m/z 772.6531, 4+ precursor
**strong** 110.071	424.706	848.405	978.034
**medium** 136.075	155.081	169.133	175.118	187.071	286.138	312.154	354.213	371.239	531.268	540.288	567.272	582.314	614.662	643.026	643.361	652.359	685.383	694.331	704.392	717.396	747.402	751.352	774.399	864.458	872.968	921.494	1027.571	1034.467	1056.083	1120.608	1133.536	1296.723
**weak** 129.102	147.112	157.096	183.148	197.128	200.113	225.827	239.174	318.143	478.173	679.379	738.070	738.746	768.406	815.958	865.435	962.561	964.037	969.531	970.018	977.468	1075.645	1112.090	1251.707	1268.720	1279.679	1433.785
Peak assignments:
| m/z | ion |
|---|---|
| 175.12 | y1 +R |
| 371.24 | y3 +PV |
| 531.27 | y4 +C(cam) |
| 694.33 | y5 +Y |
| 751.35 | y6 +G |
| 848.41 | y7 +P |
| 424.71 | y7++ |
| 1034.47 | y9 +GE |
| 1133.54 | y10 +V |
| 567.27 | y10++ |
| 200.11 | b1 +(carb)-R |
| 540.29 | b4 +KPD |
| 1296.72 | b12 |
| 1433.79 | b13 +H |
| 717.40 | b13++ |
| 872.97 | b16++ +PVD |
| 582.31 | b16+++ |
| 921.49 | b17++ +P |
| 614.66 | b17+++ |
| 978.03 | b18++ +I |
| 652.36 | b18+++ |
| 1027.57 | b19++ +V |
| 685.38 | b19+++ |
| 1056.08 | b20++ +G |
| 704.39 | b20+++ |
| 1120.61 | b21++ +E |
| 747.40 | b21+++ |
| 354.21 | y3-NH3 |
| 864.46 | b16-NH3++ |
| 969.53 | b18-NH3++ |
| 1112.09 | b21-NH3++ |
| 1268.72 | a12 |
| 129.10 | internal-VG-CO |
| 155.08 | internal-PG |
| 157.10 | internal-VG |
| 169.13 | internal-PV-CO |
| 187.07 | internal-GE |
| 197.13 | internal-PV |
| 286.14 | internal-VGE |
| 312.15 | internal-PVD |
| 318.14 | internal-PGY |
| 478.17 | internal-PGYC(cam) |
| 110.07 | imm. H |
| 136.08 | imm. Y |
ID: (carb)-RKPDGTTTLGLLHPVDPIVGEPGYC(cam)PVR (70%)

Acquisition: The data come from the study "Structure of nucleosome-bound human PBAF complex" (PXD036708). Taxonomy: Homo sapiens. Structural study of the recombinant 13-subunit human PBAF chromatin remodeling complex bound to an in vitro acetylated nucleosome in the ADP-BeF3 state. Cross-linking mass spectrometry of the PBAF-nucleosome complex supported cryo-EM model building; the three runs are repeat injections of one cross-linked sample. Protease for the digest: trypsin. Spectra were recorded on Q Exactive using HCD fragmentation.